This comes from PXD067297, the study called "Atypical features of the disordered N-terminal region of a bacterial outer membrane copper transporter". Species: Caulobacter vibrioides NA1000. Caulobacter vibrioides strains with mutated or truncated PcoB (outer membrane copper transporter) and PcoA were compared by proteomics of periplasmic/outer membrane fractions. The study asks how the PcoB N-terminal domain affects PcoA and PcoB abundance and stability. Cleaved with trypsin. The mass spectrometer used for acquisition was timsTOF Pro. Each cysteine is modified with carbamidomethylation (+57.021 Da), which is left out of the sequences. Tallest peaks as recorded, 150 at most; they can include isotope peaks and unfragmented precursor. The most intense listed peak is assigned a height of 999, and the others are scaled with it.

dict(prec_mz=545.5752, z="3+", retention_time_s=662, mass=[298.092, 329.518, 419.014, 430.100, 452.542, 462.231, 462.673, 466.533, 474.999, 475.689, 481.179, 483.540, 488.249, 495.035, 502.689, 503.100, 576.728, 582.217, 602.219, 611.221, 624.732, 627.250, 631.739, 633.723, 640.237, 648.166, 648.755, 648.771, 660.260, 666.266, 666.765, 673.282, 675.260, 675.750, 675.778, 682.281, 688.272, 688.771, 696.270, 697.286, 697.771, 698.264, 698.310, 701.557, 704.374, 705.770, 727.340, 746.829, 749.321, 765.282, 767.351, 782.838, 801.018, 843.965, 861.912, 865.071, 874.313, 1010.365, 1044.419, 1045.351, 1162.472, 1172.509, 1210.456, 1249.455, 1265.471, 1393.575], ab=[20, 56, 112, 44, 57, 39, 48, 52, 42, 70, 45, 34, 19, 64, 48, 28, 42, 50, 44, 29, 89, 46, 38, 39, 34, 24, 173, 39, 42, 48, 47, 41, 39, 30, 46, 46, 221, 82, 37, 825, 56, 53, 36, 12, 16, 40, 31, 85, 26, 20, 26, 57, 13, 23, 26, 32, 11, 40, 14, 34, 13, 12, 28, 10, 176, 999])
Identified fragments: 1393.575 [y14], 697.286 [y14^2], 688.272 [y14-H2O^2], 648.755 [y13^2], 746.829 [y15^2], 688.771 [y14-H2O^2 iso1], 576.728 [y11^2], 640.237 [y13-NH3^2], 765.282 [y6]
Best match: AAVPSGASTGAHEANEK and a calcium ion in place of two protons (+37.947 Da), position not fixed by the fragments [toss-up]
Measured neutral mass: 1633.704 Da